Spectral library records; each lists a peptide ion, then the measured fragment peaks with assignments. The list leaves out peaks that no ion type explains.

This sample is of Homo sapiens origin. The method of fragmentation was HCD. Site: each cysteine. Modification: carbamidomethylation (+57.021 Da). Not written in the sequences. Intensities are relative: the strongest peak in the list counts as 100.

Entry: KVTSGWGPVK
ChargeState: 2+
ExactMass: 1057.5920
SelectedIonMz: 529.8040
mz_values: [129.103,130.087,147.113,159.092,210.160,211.145,228.171,246.181,254.150,325.224,343.234,388.159,400.256,432.188,520.798,586.337,643.357,698.363,699.352,716.372,730.390,813.422,831.437,912.492,930.505]
intensity_values: [100.0,14.3,19.5,2.8,5.3,5.6,6.6,1.9,3.8,2.9,18.0,2.0,30.6,2.7,1.7,7.0,12.5,2.6,2.6,6.9,17.6,5.1,61.9,5.6,25.6]
assignment: ["y1-H2O","y1-NH3","y1","imm. W","b2-H2O","b2-NH3","b2","y2","internal GPV","y3-H2O","y3","internal SGWG","y4","internal TSGW","precursor-H2O++","y5","y6","b7-H2O","b7-NH3","b7","y7","b8","y8","b9","y9"]
Match probability: 99%

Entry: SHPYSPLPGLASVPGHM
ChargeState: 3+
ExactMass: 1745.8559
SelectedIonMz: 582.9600
mz_values: [110.072,127.087,155.082,195.090,197.129,225.099,233.129,261.124,268.166,269.109,287.118,292.141,298.176,322.155,326.148,330.146,335.153,339.206,344.141,348.156,371.228,391.208,423.182,426.236,441.193,445.213,468.733,469.236,483.249,485.218,525.277,540.261,554.237,558.295,572.248,627.292,651.291,669.306,698.331,754.388,764.378,782.385,811.423,868.441,936.457,947.474,965.483,1049.557]
intensity_values: [18.8,2.4,25.3,3.7,1.5,21.2,2.4,2.0,13.1,1.9,24.7,14.5,1.7,1.9,1.8,2.3,5.5,7.4,6.0,11.4,4.1,5.2,4.7,4.2,100.0,1.5,3.7,3.8,12.8,2.2,2.2,10.2,14.8,12.0,24.4,10.0,2.1,1.9,11.8,6.5,4.9,39.0,1.6,6.3,21.4,1.7,7.1,1.8]
assignment: ["imm. H","internal PG-CO","internal PG","internal GH","internal VP","b2","internal PY-CO","internal PY","internal LPG","y2-H2O","y2","internal PGH","internal SPL","b3","b6-H2O++","internal PYS-H2O","b6++","internal PGLA","y3","internal PYS","internal LASV","internal VPGH","y4-H2O","internal PGLAS","y4","internal PYSP","b9++","b9++ isotope","y10++","b4","b10++","y5","b5-H2O","internal PYSPL","b5","y6","b6-H2O","b6","y7","a7","b7-H2O","b7","y8","y9","b9","y10-H2O","y10","b10"]
Match probability: 99%